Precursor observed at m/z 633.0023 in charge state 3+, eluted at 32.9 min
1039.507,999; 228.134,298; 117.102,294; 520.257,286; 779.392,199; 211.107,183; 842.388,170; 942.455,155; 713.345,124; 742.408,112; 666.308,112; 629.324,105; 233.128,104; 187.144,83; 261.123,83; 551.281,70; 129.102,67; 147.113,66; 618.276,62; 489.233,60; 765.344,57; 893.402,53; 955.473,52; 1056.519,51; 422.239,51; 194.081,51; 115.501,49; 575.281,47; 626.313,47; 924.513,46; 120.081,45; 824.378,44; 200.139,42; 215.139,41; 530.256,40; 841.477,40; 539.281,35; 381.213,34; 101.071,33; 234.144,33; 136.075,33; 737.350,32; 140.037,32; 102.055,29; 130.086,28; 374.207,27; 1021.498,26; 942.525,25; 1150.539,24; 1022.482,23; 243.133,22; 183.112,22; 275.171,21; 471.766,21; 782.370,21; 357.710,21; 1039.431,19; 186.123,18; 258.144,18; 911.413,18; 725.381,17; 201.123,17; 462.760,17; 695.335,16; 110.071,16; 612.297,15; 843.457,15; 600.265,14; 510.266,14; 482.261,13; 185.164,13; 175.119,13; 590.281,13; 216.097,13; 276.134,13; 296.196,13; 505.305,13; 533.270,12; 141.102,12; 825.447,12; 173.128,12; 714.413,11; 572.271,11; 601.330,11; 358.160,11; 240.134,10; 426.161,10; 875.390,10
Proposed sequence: SQK(+57.02)EVLVTIESSGTFSK (prob. 0.35); alternatively SQKE(+57.02)VLVTIESSGTFSK (prob. 0.20); alternatively (+57.02)-SQKEVLVTIESSGTFSK (prob. 0.15)
The peaks do not settle the modification site.
Precursor neutral mass: 1895.985 Da
Ions assigned (best match): y(1) at 147.113 | y(2) at 234.144 | y(3) at 381.213 | y(4) at 482.261 | y(5) at 539.281 | y(6) at 626.313 | y(7) at 713.345 | y(8) at 842.388 | y(9) at 955.473 | y(10) at 1056.519 | b(2) at 216.097 | b(4) at 530.256 | b(5) at 629.324 | b(6) at 742.408 | b(7) at 841.477 | b(8) at 942.525 | b(8)++ at 471.766 | y(1)-H2O at 129.102 | y(1)-NH3 at 130.086 | y(7)-H2O at 695.335 | y(8)-H2O at 824.378 | b(5)-NH3 at 612.297 | b(6)-NH3 at 725.381 | b(8)-H2O at 924.513 | b(8)-H2O++ at 462.760 | a(5) at 601.330 | a(6) at 714.413 | int VT-CO at 173.128 | int VT-H2O at 183.112 | int TI-CO at 187.144 | int VT at 201.123 | int TI at 215.139 | int IE at 243.133 | Q immonium at 101.071 | E immonium at 102.055 | F immonium at 120.081

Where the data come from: The sample material stems from Mus musculus. Experimental condition: material: blood plasma. Digest: trypsin. Peptides were fragmented with HCD.